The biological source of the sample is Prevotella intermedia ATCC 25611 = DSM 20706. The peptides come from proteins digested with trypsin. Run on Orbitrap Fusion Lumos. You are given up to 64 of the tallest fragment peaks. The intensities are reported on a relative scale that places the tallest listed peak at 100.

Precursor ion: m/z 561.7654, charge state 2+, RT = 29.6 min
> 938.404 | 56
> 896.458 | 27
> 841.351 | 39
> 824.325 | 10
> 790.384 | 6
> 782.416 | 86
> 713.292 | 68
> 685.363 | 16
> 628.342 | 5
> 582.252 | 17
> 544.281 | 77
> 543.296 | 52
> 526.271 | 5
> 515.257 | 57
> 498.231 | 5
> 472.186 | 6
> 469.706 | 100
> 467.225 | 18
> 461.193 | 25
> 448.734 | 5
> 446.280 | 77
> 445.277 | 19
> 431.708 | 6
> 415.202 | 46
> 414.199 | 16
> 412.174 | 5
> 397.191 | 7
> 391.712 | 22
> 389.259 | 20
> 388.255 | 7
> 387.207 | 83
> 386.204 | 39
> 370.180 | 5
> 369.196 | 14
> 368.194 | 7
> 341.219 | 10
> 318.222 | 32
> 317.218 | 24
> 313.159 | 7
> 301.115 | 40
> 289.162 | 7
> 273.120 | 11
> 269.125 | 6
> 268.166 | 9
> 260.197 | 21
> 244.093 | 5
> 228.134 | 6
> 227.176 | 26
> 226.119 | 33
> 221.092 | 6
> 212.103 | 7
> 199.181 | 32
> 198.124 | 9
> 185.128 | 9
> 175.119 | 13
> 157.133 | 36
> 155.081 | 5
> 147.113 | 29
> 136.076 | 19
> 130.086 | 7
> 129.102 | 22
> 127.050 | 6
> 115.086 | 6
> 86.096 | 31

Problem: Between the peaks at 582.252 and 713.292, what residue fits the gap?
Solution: Peak-to-peak difference 131.040; matches methionine (M), residue mass 131.040.

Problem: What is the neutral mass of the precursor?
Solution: 1121.516 Da; that is (m/z − 1.00728) times 2.

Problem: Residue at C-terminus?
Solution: The residue is arginine (R).

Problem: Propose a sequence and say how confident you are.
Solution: ALPQMDYER - 99%

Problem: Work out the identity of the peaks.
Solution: y1 = 175.119; y3 = 467.225; y4 = 582.252; y5 = 713.292; y6 = 841.351; y7 = 938.404; y7^2 = 469.706; b2 = 185.128; y6-NH3 = 824.325; y6-H2O^2 = 412.174; y7-NH3^2 = 461.193; a2 = 157.133; internal PQMD = 472.186; L/I immonium = 86.096; Y immonium = 136.076